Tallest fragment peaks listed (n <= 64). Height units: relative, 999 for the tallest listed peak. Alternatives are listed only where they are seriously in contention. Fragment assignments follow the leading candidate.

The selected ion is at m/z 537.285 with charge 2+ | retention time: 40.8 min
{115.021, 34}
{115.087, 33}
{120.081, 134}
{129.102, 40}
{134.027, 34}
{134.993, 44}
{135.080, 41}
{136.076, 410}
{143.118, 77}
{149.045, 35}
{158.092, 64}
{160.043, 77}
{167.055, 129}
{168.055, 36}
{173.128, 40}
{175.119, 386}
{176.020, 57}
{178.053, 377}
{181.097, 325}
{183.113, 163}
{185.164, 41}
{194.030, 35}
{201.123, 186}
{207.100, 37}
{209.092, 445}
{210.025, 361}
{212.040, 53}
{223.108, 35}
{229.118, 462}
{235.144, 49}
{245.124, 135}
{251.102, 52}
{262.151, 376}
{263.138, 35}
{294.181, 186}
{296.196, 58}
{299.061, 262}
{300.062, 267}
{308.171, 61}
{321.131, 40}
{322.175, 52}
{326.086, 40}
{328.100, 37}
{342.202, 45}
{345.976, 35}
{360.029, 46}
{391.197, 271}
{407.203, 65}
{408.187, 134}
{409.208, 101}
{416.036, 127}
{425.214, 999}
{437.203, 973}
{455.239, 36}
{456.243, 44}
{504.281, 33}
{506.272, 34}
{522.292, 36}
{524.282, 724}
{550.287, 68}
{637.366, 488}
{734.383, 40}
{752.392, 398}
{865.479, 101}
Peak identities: {"425.214": "y3", "437.203": "b4", "524.282": "y4", "637.366": "y5", "229.118": "internal-LD", "209.092": "b2", "136.076": "immonium Y", "752.392": "y6", "175.119": "y1", "262.151": "y2", "181.097": "a2", "201.123": "internal-LD-CO", "294.181": "a3", "245.124": "y2-NH3", "408.187": "y3-NH3", "409.208": "a4", "865.479": "y7", "550.287": "b5", "407.203": "y3-H2O", "158.092": "y1-NH3", "251.102": "internal-YS", "322.175": "b3", "235.144": "internal-VY-CO", "342.202": "internal-LDL", "734.383": "y6-H2O", "522.292": "a5", "263.138": "internal-VY", "223.108": "internal-YS-CO", "506.272": "y4-H2O"}
Putative peptide: (-17.03)-QPLDLVYSR (confident, 99%)
Modified residues: cyclisation to pyroglutamate on the N-terminus
Elemental formula: C49H76N12O15
Intensity explained: 70%
Bond coverage: 7 of 8
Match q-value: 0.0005

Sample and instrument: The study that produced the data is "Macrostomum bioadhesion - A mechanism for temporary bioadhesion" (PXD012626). The sample was taken from Macrostomum lignano. Protein cleavage by trypsin. Recorded with HCD fragmentation (instrument: Q Exactive).